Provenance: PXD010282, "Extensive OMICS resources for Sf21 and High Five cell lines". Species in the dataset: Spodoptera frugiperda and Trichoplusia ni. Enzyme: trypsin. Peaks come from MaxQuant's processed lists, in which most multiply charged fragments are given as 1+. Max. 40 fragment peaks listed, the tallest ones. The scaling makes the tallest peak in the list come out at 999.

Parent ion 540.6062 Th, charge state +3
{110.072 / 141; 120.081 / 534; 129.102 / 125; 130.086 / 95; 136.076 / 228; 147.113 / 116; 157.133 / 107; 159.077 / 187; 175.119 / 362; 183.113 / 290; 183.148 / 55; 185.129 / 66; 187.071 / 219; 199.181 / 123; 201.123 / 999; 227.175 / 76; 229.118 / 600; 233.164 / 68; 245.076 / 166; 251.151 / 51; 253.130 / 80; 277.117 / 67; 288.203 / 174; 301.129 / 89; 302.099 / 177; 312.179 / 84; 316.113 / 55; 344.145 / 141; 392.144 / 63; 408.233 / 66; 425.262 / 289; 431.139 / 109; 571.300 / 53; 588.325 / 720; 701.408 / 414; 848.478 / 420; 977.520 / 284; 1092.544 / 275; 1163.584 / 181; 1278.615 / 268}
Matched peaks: 201.123 is a2, 588.325 is y4, 229.118 is b2, 120.081 is immonium F, 848.478 is y6, 701.408 is y5, 175.119 is y1, 425.262 is y3, 977.520 is y7, 1092.544 is y8, 1278.615 is y10, 136.076 is immonium Y, 187.071 is int. DA, 159.077 is int. DA-CO, 1163.584 is y9, 302.099 is int. DAD, 288.203 is y2, 245.076 is int. DE, 344.145 is int. DID, 110.072 is immonium H, 431.139 is int. DADE, 301.129 is int. YH, 277.117 is int. EF, 408.233 is y3-NH3, 392.144 is int. DEF, 316.113 is int. ADE, 571.300 is y4-NH3, 251.151 is int. HL
Peptide call: IDIDADEFIYHLR
Conf.: 99%
Not ruled out: none
PTMs: none; Elemental formula: C74H110N18O23; Theoretical neutral mass: 1618.7991 Da